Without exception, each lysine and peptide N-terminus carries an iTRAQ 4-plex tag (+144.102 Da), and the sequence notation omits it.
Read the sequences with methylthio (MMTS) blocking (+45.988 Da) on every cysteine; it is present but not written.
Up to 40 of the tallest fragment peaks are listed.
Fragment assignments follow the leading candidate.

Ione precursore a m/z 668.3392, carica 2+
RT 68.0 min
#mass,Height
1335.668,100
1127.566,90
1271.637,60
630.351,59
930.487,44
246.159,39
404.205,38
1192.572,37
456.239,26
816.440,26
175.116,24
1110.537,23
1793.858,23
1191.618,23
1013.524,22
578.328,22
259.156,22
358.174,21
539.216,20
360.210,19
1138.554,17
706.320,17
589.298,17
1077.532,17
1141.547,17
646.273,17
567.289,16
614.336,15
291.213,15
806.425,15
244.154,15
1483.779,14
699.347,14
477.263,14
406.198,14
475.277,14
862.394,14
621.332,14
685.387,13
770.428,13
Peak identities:
y1: 175.116
y2: 246.159
y6: 630.351
y7: 816.440
y8: 930.487
y9: 1077.532
b1: 259.156
b2: 406.198
b4: 706.320
b6: 862.394
y3-NH3: 358.174
y9-CH4SO: 1013.524
b3-CH4SO: 456.239
parent: 1335.668
Peptide: NM[+15.9949]NWGVVEAR (confidence 99%)
PTMs: oxidation on M2
Formula: C54[13C]3H90N17[15N]O17S
Monoisotopic mass: 1334.6523 Da
Precursor mass error: +8.6 ppm
Cleavages seen: 7 of 9
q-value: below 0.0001
Observed mass: 1334.664 Da

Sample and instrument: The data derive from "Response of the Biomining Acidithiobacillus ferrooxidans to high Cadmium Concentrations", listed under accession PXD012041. The biological source of the sample is Acidithiobacillus ferrooxidans ATCC 53993. Experimental condition: strain: ATCC 53993; material: cells; itraq mix: control (114), adapted to 100 mM CdSO4 (115), 60 min shock in 75 mM CdSO4 (116). The digesting enzyme was trypsin. Instrument: TripleTOF 5600.